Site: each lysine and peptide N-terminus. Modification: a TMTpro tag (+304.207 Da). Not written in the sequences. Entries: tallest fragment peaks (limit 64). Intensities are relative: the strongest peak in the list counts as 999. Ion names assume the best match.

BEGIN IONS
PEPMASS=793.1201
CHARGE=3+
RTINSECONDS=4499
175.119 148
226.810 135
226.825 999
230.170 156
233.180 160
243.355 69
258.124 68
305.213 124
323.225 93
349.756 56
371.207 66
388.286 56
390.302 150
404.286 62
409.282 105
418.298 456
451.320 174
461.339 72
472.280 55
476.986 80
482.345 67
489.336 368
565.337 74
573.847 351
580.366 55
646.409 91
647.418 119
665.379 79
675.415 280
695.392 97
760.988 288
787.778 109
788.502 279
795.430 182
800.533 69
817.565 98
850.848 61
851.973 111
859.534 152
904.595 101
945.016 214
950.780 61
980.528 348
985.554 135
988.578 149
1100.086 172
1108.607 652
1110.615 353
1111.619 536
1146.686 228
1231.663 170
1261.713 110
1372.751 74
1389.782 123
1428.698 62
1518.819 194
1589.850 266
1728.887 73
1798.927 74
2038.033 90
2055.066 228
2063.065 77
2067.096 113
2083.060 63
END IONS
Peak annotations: 175.12 -> y_1; 258.12 -> internal AW; 305.21 -> whole tag; 371.21 -> internal AWL; 390.30 -> a_1; 409.28 -> y_4^2; 418.30 -> b_1; 461.34 -> a_2; 489.34 -> b_2; 565.34 -> y_7-NH3^2; 573.85 -> y_7^2; 647.42 -> a_3; 675.42 -> b_3; 695.39 -> y_9^2; 788.50 -> b_4; 795.43 -> y_11^2; 800.53 -> y_4-NH3; 817.57 -> y_4; 851.97 -> y_12^2; 859.53 -> b_5; 904.60 -> y_5; 945.02 -> y_13^2; 980.53 -> y_14^2; 988.58 -> b_6; 1146.69 -> y_7; 1231.66 -> b_8; 1261.71 -> y_8; 1372.75 -> y_9-NH3; 1389.78 -> y_9; 1518.82 -> y_10; 1589.85 -> y_11
Putative peptide: LAWLAEQDQNSPIKR (prob. 99%)
Chemical formula: C94[13C]14H175N25[15N]4O30
Precursor mass error: -1.1 ppm
Explained intensity: 49%
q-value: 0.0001

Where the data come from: The proteins were cleaved with trypsin. Acquired on Orbitrap Fusion Lumos.